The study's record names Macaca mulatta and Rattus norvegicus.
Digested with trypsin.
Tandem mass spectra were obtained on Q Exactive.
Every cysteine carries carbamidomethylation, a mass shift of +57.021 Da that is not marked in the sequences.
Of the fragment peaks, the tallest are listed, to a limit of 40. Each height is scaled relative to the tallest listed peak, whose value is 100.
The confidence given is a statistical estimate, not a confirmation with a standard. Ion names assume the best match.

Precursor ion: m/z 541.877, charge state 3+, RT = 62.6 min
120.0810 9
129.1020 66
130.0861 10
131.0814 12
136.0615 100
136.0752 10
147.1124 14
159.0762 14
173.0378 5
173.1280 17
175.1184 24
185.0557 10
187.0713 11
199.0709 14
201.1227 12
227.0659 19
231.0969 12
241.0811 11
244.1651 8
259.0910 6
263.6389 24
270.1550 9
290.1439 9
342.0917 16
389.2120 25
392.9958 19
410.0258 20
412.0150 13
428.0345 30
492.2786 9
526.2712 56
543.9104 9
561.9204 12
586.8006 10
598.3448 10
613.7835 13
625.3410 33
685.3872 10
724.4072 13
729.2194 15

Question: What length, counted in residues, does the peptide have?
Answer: 13 residues.

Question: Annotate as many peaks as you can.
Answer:
526.27: y4
625.34: y5
389.21: y3
175.12: y1
263.64: y4(2+)
724.41: y6
613.78: y10(2+)
185.06: b2-H3PO4
290.14: y2

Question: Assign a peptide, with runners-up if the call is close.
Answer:
1. DS(+79.97)DDEEEVVHVDR (0.99)